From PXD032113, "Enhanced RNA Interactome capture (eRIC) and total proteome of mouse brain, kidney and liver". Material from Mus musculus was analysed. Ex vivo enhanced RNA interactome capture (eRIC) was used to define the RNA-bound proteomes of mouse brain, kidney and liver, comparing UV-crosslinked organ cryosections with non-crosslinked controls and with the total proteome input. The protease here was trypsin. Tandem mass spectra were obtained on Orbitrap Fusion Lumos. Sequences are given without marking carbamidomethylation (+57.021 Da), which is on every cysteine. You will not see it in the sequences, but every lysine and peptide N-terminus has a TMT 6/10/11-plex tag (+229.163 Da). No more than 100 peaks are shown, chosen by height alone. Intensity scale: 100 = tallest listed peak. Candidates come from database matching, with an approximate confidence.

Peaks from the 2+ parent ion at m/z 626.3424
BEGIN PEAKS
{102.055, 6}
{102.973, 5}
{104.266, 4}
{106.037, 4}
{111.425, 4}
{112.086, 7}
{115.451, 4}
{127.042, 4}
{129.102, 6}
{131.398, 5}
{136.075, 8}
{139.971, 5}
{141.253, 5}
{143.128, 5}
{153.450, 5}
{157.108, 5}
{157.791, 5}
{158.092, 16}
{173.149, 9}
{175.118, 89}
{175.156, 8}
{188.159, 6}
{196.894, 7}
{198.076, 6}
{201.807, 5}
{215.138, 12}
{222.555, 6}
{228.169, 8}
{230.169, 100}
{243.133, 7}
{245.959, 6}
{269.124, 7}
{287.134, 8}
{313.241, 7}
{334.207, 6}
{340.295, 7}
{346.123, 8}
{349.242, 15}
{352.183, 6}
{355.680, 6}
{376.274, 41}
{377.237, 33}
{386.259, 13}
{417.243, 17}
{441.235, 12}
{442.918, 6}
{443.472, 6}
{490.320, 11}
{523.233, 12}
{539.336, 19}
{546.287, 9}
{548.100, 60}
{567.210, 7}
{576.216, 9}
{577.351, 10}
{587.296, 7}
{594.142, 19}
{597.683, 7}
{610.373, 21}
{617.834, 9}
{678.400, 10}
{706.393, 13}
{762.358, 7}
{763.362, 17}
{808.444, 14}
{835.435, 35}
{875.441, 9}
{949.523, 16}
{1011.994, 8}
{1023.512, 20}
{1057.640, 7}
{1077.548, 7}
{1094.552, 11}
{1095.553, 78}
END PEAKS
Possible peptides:
#1 FISEEIER | 95%
Elemental formula: C53[13C]4H91N12[15N]O18
Calculated monoisotopic mass: 1250.6710 Da
Cleavages seen: 6 of 7
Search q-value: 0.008
Protein: Nesprin-2 (Syne2, Q6ZWQ0)
Residues: 3464-3471
Taxon: Mus musculus
Neutral mass: 1250.670 Da
Order taken from the database: I6-E7
Peak identities: imm E (102.06) | imm R-NH3 (112.09) | y1-H2O+ (157.11) | y1-NH3+ (158.09) | y1+ (175.12) | whole tag (230.17) | y2-NH3+ (287.13) | int. SEE (346.12) | a1+ (349.24) | b1+ (377.24) | y3+ (417.24) | b2+ (490.32) | y4+ (546.29) | b3+ (577.35) | a4+ (678.40) | b4+ (706.39) | y6+ (762.36) | b5+ (835.44) | y7+ (875.44)